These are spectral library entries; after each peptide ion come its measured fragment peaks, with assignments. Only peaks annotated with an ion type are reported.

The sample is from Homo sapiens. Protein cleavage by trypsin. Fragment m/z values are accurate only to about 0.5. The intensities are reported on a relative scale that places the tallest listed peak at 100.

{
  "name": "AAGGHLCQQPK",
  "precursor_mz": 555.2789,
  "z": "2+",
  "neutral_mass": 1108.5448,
  "m_z": [110.07,129.07,147.04,226.14,244.17,394.19,427.22,455.74,484.25,519.73,546.24,603.25,716.39,866.39],
  "rel_int": [27,100,20,20,77,25,39,20,57,55,50,32,42,35],
  "ann": ["H immonium","y1-H2O","y1","y2-H2O","y2","b5","y7(2+)","y8(2+)","y9(2+)","y10(2+)","prec-H2O(2+)","y5","y6","b9"]
}
Reliability: confident

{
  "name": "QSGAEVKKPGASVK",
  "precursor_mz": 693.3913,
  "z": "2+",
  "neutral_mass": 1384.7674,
  "m_z": [129.05,147.08,216.05,327.07,456.11,473.14,558.27,559.20,629.31,668.40,684.36,811.34,814.49,815.39,913.58],
  "rel_int": [25,13,11,13,19,11,50,10,22,11,100,11,24,8,19],
  "ann": ["y1-H2O","y1","b2","b4-NH3","b5-NH3","b5","y6","y6 13C","y13(2+)","y7-H2O","prec-H2O(2+)","b8-NH3","y8","y8 13C","y9"]
}
Reliability: confident

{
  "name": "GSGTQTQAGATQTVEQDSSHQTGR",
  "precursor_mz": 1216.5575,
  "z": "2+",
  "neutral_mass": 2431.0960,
  "m_z": [232.07,333.19,413.17,461.22,514.22,598.29,642.33,685.36,713.35,731.30,772.34,773.32,887.21,942.41,1015.48,1016.46,1144.51,1145.47,1207.54,1208.49,1243.55,1244.55,1344.64,1345.60,1472.68,1473.66,1573.76,1574.70,1644.71,1701.77,1702.73,1772.77,1773.77],
  "rel_int": [34,54,20,50,25,44,25,29,31,29,94,31,30,24,50,26,100,49,37,61,44,22,58,39,35,23,61,42,23,91,77,58,55],
  "ann": ["y2","y3","b5-H2O","y4","b6-H2O","y5","b7-H2O","y6","b8-H2O","b8","y7","y7 13C","y17(2+) or y8","b11-H2O","y9","y9 13C","y10","y10 13C","prec-H2O(2+)","prec-NH3(2+)","y11","y11 13C","y12","y12 13C","y13","y13 13C","y14","y14 13C","y15","y16","y16 13C","y17","y17 13C"]
}
Reliability: confident

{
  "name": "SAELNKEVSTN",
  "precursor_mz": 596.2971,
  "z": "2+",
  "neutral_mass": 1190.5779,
  "m_z": [131.16,133.11,159.13,216.13,217.09,234.11,288.15,303.19,321.15,401.20,515.24,677.36,754.35,755.34,772.37,791.35,792.33,854.43,871.42,872.44,904.49,905.43,940.41,958.47,1033.47],
  "rel_int": [64,100,75,10,17,48,59,10,15,10,7,17,13,13,31,31,10,7,29,11,20,9,9,10,8],
  "ann": ["a2","y1","b2","y2-H2O","y2-NH3","y2","b3","y3-H2O","y3","b4","b5","y6","b7-H2O","b7-NH3","b7","y7","y7 13C","b8-NH3","b8","b8 13C","y8","y8 13C","b9-H2O","b9","y9"]
}
Reliability: confident

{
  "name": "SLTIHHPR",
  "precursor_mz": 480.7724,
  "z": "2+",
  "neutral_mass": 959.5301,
  "m_z": [110.07,173.12,175.08,201.12,272.17,273.62,274.12,284.16,302.15,330.13,380.73,409.19,410.17,471.71,524.29,546.24,547.26,552.25,659.30,660.28,742.36,760.39,761.39],
  "rel_int": [24,100,16,43,44,35,15,26,21,14,33,52,10,20,10,72,24,10,31,12,11,61,26],
  "ann": ["H immonium","a2","y1","b2","y2","y4(2+)","a3","b3-H2O","b3","y5(2+)","y6(2+)","y3","y3 13C","prec-H2O(2+)","a5","y4","y4 13C","b5","y5","y5 13C","y6-H2O","y6","y6 13C"]
}
Reliability: confident